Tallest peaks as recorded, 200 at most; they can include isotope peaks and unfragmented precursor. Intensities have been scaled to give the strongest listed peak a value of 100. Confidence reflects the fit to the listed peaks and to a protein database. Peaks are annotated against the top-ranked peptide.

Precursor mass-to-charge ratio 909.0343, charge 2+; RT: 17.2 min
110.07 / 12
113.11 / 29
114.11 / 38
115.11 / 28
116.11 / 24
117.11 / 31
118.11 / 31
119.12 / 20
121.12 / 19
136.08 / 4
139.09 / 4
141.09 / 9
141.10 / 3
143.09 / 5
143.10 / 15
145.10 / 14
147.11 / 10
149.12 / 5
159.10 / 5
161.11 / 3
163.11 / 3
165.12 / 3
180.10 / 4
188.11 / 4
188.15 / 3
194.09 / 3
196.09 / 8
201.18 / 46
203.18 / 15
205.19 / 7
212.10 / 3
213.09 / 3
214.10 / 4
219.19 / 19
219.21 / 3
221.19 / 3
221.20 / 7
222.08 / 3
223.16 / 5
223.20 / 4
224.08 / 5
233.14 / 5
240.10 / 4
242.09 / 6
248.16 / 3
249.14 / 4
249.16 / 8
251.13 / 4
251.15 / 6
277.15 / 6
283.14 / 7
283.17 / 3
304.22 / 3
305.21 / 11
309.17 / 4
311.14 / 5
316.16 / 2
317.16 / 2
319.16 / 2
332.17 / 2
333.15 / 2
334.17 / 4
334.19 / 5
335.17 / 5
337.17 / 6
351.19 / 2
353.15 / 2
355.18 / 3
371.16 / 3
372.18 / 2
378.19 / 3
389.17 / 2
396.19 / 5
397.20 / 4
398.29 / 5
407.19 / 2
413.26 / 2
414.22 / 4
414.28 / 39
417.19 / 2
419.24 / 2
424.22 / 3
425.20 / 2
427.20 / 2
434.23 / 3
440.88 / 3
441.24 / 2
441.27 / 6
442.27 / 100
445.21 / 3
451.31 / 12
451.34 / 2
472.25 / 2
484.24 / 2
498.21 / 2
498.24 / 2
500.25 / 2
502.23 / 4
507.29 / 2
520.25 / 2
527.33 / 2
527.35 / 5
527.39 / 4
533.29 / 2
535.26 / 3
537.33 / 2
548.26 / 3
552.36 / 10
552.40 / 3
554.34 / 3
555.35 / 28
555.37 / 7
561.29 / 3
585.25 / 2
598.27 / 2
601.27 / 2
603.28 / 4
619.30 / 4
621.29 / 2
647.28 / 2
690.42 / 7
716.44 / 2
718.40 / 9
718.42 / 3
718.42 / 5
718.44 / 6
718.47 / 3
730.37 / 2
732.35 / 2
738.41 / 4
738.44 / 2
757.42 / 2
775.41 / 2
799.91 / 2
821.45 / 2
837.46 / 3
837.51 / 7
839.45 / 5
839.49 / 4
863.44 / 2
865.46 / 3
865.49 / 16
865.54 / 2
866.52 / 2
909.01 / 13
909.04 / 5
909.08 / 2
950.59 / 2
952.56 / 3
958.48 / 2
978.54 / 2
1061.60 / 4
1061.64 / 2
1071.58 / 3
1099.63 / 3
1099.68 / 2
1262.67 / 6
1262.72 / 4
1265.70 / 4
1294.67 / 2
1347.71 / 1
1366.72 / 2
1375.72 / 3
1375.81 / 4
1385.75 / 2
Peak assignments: 442.27: b1, 414.28: a1, 114.11: reporter ion, 118.11: reporter ion, 117.11: reporter ion, 113.11: reporter ion, 555.35: b2, 115.11: reporter ion, 116.11: reporter ion, 119.12: reporter ion, 121.12: reporter ion, 865.49: b4, 110.07: imm. H, 451.31: y1, 552.36: y2, 690.42: a3, 527.35: a2, 1061.60: b6-H2O, 1262.72: y8, 839.49: y5, 136.08: imm. Y, 1265.70: b8, 424.22: internal-IYF, 952.56: y6, 718.42: b3, 1099.63: y7, 738.44: y4, 537.33: b2-H2O, 1366.72: b9
First choice: [iTRAQ8plex]-HIYFITGETK[iTRAQ8plex] 99%
Modifications: an iTRAQ 8-plex tag on the N-terminus and an iTRAQ 8-plex tag on K10
Calculated monoisotopic mass: 1816.0344 Da
Precursor mass error: +10.8 ppm
Explained intensity: 46%
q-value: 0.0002
Residues whose order the peaks leave open: G7-E8

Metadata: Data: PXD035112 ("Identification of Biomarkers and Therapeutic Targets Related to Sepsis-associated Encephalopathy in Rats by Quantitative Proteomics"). Species: Rattus norvegicus. The study looks for brain proteins altered in sepsis-associated encephalopathy in a rat model. Rats got cecal ligation and puncture (CLP) or sham surgery, whole brains were taken 24 h later, and pooled brain lysates from both groups were compared by isobaric-labelled quantitative proteomics. The protease used was trypsin. Instrument of acquisition: TripleTOF 5600.